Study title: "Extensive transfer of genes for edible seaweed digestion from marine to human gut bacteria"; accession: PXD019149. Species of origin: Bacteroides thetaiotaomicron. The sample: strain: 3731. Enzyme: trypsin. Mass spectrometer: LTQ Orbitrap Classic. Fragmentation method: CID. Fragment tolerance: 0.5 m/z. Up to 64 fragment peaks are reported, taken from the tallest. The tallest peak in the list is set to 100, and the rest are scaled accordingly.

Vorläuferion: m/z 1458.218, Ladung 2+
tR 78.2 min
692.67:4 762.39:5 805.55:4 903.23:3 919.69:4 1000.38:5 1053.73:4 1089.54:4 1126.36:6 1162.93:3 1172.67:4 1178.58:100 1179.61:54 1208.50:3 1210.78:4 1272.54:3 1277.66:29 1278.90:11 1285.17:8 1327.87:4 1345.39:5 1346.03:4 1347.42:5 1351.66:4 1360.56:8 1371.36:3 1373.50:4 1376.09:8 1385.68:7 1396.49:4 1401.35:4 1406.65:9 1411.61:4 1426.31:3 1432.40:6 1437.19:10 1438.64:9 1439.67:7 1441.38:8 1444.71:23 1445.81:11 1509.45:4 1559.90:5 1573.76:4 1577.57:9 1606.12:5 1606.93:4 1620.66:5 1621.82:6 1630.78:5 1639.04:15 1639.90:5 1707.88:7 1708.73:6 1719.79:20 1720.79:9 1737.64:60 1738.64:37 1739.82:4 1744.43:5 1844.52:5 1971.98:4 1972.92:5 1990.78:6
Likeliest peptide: IISLADIAM[Oxidation]YTDDAEVPLYDVLEAMK
Certainty: fairly high, 90%
PTMs: oxidation on M9; Formula: C130H207N27O44S2; Explained intensity: 57%; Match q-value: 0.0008; Order not shown by the fragments: I1-M9, Y10-T11, P17-K26
Fragment annotation:
692.67:4 [n/a] 762.39:5 [n/a] 805.55:4 [n/a] 903.23:3 [n/a] 919.69:4 [n/a] 1000.38:5 [n/a] 1053.73:4 [n/a] 1089.54:4 [b10-18] 1126.36:6 [n/a] 1162.93:3 [n/a] 1172.67:4 [n/a] 1178.58:100 [y10] 1179.61:54 [y10+i] 1208.50:3 [b11] 1210.78:4 [n/a] 1272.54:3 [n/a] 1277.66:29 [y11] 1278.90:11 [n/a] 1285.17:8 [n/a] 1327.87:4 [n/a] 1345.39:5 [n/a] 1346.03:4 [n/a] 1347.42:5 [n/a] 1351.66:4 [n/a] 1360.56:8 [n/a] 1371.36:3 [n/a] 1373.50:4 [n/a] 1376.09:8 [n/a] 1385.68:7 [n/a] 1396.49:4 [n/a] 1401.35:4 [n/a] 1406.65:9 [y12] 1411.61:4 [n/a] 1426.31:3 [n/a] 1432.40:6 [n/a] 1437.19:10 [n/a] 1438.64:9 [b13] 1439.67:7 [b13+i] 1441.38:8 [n/a] 1444.71:23 [n/a] 1445.81:11 [n/a] 1509.45:4 [n/a] 1559.90:5 [n/a] 1573.76:4 [n/a] 1577.57:9 [n/a] 1606.12:5 [n/a] 1606.93:4 [n/a] 1620.66:5 [b15-18] 1621.82:6 [n/a] 1630.78:5 [n/a] 1639.04:15 [n/a] 1639.90:5 [n/a] 1707.88:7 [y15] 1708.73:6 [y15+i] 1719.79:20 [b16-18] 1720.79:9 [b16-18+i] 1737.64:60 [b16] 1738.64:37 [b16+i] 1739.82:4 [n/a] 1744.43:5 [n/a] 1844.52:5 [n/a] 1971.98:4 [y17] 1972.92:5 [y17+i] 1990.78:6 [n/a]